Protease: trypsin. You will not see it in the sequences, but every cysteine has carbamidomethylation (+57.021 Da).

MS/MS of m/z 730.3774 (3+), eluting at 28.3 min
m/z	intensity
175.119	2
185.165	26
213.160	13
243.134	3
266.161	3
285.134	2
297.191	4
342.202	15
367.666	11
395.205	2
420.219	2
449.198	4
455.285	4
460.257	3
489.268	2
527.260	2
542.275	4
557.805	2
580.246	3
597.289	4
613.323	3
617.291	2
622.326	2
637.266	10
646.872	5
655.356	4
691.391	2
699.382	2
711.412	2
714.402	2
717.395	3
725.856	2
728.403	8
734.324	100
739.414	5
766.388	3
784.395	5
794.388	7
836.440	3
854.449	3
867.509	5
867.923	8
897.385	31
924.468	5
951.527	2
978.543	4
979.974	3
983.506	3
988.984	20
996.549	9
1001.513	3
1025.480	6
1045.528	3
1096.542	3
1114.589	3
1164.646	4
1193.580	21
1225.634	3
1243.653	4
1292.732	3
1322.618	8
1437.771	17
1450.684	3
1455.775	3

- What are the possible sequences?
  - VIELFHKEPAKYPGCSGTR (almost certain)

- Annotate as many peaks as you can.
  y1 = 175.119, a2 = 185.165, b2 = 213.160, int. IE = 243.134, int. HK = 266.161, int. FH = 285.134, int. PAK = 297.191, b3 = 342.202, y7 2+ = 367.666, int. HKE = 395.205, y4 = 420.219, y8 2+ = 449.198, b4 = 455.285, int. PAKY = 460.257, int. ELFH = 527.260, int. FHKE = 542.275, y5 = 580.246, y11 2+ = 597.289, y6 = 637.266, b11 2+ = 646.872, y13 2+ = 725.856, b12 2+ = 728.403, y7 = 734.324, b6 = 739.414, y14 2+ = 794.388, b7 = 867.509, y15 2+ = 867.923, y8 = 897.385, y16 2+ = 924.468, b8-H2O = 978.543, y17-H2O 2+ = 979.974, y17 2+ = 988.984, b8 = 996.549, y9 = 1025.480, y18 2+ = 1045.528, b10 = 1164.646, y11 = 1193.580, b11 = 1292.732, y12 = 1322.618